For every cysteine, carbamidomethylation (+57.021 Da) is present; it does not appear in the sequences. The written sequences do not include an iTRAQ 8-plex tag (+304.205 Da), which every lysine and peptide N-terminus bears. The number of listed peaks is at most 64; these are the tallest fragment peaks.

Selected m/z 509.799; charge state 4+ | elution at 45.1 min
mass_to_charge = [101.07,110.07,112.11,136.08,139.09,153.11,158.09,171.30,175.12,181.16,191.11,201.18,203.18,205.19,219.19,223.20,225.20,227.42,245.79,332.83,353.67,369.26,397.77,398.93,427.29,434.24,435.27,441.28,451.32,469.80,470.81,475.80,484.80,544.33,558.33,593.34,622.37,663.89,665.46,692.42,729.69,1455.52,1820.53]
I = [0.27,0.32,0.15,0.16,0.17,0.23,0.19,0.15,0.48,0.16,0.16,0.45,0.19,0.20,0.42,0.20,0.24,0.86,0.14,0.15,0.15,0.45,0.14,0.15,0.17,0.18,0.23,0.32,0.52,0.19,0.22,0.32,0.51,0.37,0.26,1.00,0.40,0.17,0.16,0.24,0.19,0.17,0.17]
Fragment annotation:
| m/z | ion |
|---|---|
| 101.07 | Q immonium |
| 158.09 | y(1)-NH3 |
| 175.12 | y(1) |
| 369.26 | b(1)(2+) |
| 397.77 | b(2)(2+) |
| 435.27 | y(3) |
| 441.28 | b(3)(2+) |
| 475.80 | b(4)-H2O(2+) |
| 484.80 | b(4)(2+) |
| 558.33 | b(5)(2+) |
| 593.34 | y(5) |
| 622.37 | b(6)(2+) |
| 663.89 | b(7)-H2O(2+) |
| 692.42 | y(6) |
Proposed sequence: KGSSFQTVSALFR, firm, 99%
Elemental formula: C78[13C]14H150N24[15N]2O25; Explained intensity: 42%; Bonds covered: 10 of 12; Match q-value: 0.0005; Observed mass: 2035.167 Da

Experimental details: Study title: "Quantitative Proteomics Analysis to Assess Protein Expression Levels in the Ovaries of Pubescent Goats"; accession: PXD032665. Taxonomy: Capra hircus. Experimental condition: strain: Anhui white goat; material: ovary; itraq mix: prepubertal and pubertal ovaries. Cleavage enzyme: trypsin. Tandem mass spectra were obtained on Q Exactive HF.